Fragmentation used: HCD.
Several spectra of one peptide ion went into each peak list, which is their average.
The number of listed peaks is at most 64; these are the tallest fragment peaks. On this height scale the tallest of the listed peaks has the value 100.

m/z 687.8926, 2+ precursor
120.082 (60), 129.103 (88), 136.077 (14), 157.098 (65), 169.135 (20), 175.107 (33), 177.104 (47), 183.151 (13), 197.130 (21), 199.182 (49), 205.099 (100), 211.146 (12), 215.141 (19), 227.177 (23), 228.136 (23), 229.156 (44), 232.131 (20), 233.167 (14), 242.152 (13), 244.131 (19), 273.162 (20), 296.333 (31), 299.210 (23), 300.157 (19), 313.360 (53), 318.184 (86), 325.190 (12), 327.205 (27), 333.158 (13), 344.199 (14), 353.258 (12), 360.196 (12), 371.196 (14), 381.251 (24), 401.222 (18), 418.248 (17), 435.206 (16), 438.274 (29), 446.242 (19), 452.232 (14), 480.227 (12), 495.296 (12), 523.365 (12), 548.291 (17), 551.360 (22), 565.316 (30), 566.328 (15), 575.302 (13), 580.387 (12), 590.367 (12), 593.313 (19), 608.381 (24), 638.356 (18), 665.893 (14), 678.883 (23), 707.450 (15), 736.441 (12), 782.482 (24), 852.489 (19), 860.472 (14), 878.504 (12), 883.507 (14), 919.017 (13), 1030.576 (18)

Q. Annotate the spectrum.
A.
| m/z | ion |
|---|---|
| 175.107 | y2 +VG |
| 232.131 | y3 +G |
| 782.482 | y9 |
| 205.099 | b2 +GF |
| 318.184 | b3 +L |
| 593.313 | b6 +FGA |
| 860.472 | b9 +PVA |
| 1030.576 | b11 +LG |
| 157.098 | y2-H2O |
| 327.205 | y4-H2O |
| 575.302 | b6-H2O |
| 177.104 | a2 |
| 565.316 | a6 |
| 228.136 | int GLG |
| 242.152 | int ALG |
| 325.190 | int GAPV |
| 381.251 | int PVAL |
| 438.274 | int PVALG |
| 551.360 | int PVALGL |
| 120.082 | imm. F |
| 566.328 | a6 iso1 |

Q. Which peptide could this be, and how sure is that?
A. GFLFGAPVALGLGVG, secure, 99%